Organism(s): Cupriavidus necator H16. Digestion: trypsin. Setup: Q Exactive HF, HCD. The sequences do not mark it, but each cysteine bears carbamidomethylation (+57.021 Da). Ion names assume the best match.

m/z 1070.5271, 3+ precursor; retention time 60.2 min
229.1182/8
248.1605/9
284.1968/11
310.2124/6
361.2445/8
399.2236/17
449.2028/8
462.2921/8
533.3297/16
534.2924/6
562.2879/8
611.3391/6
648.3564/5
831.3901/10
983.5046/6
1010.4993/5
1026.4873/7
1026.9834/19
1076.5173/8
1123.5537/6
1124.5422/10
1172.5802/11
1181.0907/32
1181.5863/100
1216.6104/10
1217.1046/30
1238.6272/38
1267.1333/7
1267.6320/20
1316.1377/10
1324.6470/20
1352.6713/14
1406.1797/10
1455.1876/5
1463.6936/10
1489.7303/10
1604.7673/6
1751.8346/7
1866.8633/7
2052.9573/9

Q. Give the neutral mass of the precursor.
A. M = (m/z − 1.00728) × 3 = 3208.559 Da.

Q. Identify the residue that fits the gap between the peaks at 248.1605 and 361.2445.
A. That is a gap of 113.0840, so it matches leucine or isoleucine (L/I) (residue mass 113.0841).

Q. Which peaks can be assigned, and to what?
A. 248.1605 y2; 361.2445 y3; 462.2921 y4; 533.3297 y5; 648.3564 y6; 983.5046 y9; 1238.6272 y12; 1352.6713 y13; 1489.7303 y14; 1604.7673 y15; 1751.8346 y16; 1866.8633 y17; 2052.9573 y19; 1026.9834 y19++; 1076.5173 y20++; 1181.5863 y22++; 1217.1046 y23++; 1267.6320 y24++; 1324.6470 y25++; 1406.1797 y26++; 1463.6936 y27++; 284.1968 b3; 399.2236 b4; 562.2879 b5; 1123.5537 y11-H2O; 1124.5422 y11-NH3; 1172.5802 y22-H2O++; 1316.1377 y25-NH3++; 1455.1876 y27-NH3++; 831.3901 b8-NH3; 1026.4873 b19-NH3++; 534.2924 a5; 229.1182 int LD; 310.2124 int PLV; 449.2028 int SVDF; 611.3391 int PLVSVD

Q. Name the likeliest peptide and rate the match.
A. GILDYNTAPLVSVDFN(deam)HNPASSTFDATLTK (0.98)

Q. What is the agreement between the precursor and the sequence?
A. The calculated m/z is 1070.5261, so the error is +0.9 ppm.

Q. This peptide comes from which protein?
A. Glyceraldehyde-3-phosphate dehydrogenase, chromosomal (cbbGC, P50321), residues 274 to 303 (other genes whose proteins hold it: 1).

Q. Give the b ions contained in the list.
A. b3, b4 and b5.

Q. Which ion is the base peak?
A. The peak at m/z 1181.5863 is assigned to y22++, which represents the last 22 residues (PLVSVDFNHNPASSTFDATLTK), charge 2+.